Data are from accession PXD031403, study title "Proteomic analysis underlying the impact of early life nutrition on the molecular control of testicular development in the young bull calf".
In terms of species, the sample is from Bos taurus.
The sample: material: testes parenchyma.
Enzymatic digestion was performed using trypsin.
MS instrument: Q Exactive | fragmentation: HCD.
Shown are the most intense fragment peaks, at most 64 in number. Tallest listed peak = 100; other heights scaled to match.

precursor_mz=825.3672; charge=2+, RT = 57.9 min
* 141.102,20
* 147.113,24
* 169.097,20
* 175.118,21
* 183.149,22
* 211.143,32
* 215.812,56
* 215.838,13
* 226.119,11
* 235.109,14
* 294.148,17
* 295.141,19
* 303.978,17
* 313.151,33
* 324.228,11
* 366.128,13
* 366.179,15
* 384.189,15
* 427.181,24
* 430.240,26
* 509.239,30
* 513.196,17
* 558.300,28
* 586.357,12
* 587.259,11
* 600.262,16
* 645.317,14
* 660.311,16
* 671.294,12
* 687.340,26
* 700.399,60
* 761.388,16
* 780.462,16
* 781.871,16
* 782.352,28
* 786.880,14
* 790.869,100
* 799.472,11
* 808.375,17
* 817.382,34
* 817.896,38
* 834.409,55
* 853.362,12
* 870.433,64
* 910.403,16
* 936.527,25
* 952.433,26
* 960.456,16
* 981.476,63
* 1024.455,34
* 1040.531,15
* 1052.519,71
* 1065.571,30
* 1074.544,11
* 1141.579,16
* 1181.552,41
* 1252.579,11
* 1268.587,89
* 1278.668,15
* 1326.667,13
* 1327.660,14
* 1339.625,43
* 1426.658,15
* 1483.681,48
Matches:
1. FSYDLNQC(+57.02)ISQM(+15.99)K - very likely, 90%
Molecular formula: C70H108N18O24S2; Calculated monoisotopic mass: 1648.7225 Da; Observed mass: 1648.720 Da
Assigned peaks: y8 (1024.455); y4 (509.239); y6 (782.352); y1 (147.113); y2 (294.148); b4 (513.196); y8-CH4SO (960.456); y7 (910.403); b2 (235.109)